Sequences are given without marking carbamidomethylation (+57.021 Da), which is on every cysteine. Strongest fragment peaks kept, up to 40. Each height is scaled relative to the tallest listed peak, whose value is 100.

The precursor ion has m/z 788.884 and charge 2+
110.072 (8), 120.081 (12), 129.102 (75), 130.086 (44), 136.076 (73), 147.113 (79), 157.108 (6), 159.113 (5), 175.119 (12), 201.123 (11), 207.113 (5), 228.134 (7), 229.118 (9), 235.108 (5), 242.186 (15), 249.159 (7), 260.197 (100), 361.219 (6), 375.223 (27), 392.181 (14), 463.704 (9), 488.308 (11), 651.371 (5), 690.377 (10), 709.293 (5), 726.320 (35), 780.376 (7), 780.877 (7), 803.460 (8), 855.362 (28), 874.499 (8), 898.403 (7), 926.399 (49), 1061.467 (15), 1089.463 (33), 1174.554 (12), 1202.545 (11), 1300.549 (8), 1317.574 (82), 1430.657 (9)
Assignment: RYGSFDEAYLDLK
Estimated probability: 99%
Alternative assignments: none in contention
Calculated mass: 1575.7569 Da
Intensity explained: 91%
Bonds covered: 7 of 12
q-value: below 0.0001
Protein match: Arginine/ornithine periplasmic binding protein-dependent transporter (aotJ, B6EH61)
Species: Aliivibrio salmonicida
Peak annotations: {"147.113": "y1+", "260.197": "y2+", "375.223": "y3+", "488.308": "y4+", "651.371": "y5+", "726.320": "b6+", "855.362": "b7+", "926.399": "b8+", "463.704": "b8++", "1089.463": "b9+", "1202.545": "b10+", "1317.574": "b11+", "1430.657": "b12+", "129.102": "y1-H2O+", "130.086": "y1-NH3+", "242.186": "y2-H2O+", "709.293": "b6-NH3+", "1300.549": "b11-NH3+", "898.403": "a8+", "1061.467": "a9+", "1174.554": "a10+", "780.376": "prec-NH3++", "201.123": "int. LD-CO", "207.113": "int. SF-CO", "229.118": "int. LD", "235.108": "int. SF", "392.181": "int. YLD", "120.081": "Imm-F", "136.076": "Imm-Y", "780.877": "prec-NH3++ iso1"}

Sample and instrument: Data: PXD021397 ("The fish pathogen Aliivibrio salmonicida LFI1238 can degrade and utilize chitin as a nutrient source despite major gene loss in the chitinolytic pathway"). Species sampled: Aliivibrio salmonicida LFI1238. Sample conditions: strain: LFI1238; medium: minimal medium with 1% beta-chitin as sole carbon source; time: mid-exponential phase. enzyme=trypsin. Spectra from Q Exactive, fragmentation method HCD.